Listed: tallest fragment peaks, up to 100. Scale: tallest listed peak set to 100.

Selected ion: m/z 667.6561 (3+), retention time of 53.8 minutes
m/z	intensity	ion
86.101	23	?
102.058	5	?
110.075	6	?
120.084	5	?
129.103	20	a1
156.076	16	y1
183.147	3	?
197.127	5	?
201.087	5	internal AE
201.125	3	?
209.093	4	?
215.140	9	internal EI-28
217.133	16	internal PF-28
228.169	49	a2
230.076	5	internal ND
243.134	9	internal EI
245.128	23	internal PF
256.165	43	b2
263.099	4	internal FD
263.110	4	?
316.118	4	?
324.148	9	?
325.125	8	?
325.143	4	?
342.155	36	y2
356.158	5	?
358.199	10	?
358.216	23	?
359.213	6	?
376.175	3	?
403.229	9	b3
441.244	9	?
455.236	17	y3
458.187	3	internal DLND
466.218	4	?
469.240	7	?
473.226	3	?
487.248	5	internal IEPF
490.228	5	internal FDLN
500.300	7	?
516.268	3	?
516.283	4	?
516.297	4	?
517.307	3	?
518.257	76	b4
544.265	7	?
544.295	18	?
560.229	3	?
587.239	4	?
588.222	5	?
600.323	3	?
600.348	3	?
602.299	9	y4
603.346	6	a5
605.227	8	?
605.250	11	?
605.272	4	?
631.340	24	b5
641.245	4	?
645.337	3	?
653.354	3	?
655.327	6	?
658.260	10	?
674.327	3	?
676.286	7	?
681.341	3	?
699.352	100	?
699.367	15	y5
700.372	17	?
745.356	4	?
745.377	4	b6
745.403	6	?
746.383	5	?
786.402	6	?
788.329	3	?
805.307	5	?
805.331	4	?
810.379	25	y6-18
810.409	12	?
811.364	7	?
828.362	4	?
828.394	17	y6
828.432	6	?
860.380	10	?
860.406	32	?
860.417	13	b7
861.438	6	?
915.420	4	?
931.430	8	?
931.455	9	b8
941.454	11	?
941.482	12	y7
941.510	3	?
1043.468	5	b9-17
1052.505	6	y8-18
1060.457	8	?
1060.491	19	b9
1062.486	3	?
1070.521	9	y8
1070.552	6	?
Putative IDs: {"[+57.0215]-VVFDLNDAEIEPFLWH": 0.75}

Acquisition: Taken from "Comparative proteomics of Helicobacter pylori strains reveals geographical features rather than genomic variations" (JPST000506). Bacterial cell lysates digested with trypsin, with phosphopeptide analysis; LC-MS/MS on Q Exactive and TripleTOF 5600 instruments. Recorded for this sample: organism: Helicobacter pylori. Digestion: trypsin.